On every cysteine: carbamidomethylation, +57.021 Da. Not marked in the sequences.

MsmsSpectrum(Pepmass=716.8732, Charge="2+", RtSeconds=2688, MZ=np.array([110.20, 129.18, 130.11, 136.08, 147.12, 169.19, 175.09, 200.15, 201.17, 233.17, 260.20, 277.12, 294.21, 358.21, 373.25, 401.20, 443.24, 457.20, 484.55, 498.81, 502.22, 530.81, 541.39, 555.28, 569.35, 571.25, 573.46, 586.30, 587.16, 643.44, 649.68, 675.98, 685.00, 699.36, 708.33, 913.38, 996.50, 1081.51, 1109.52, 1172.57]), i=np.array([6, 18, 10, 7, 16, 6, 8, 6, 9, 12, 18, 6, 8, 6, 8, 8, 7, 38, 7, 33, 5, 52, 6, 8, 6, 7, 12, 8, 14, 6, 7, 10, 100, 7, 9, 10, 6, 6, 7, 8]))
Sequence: HRYEVNNM[+15.9949]LLK - 0.99
Mods: oxidation on M8; Formula: C62H101N19O18S; Bond coverage: 7 of 10; Neutral mass: 1431.732 Da; Residues the ladder does not order: H1-R2, V5-N7
Annotated peaks: {"y1": 147.12, "y2": 260.20, "y3": 373.25, "b2": 294.21, "b3": 457.20, "b4": 586.30, "b7": 913.38, "b8 2+": 530.81, "y1-H2O": 129.18, "y4-H2O": 502.22, "b2-NH3": 277.12, "b4-NH3": 569.35, "Imm-Y": 136.08}

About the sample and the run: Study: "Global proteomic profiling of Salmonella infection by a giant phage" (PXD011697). The sample derives from Salmonella phage SPN3US. Experimental condition: material: cells; medium: M9CA medium with glucose. Digestion protease: trypsin. Mass spectrometer used: Orbitrap Fusion Lumos. Expect fragment mass errors of up to 0.5 m/z.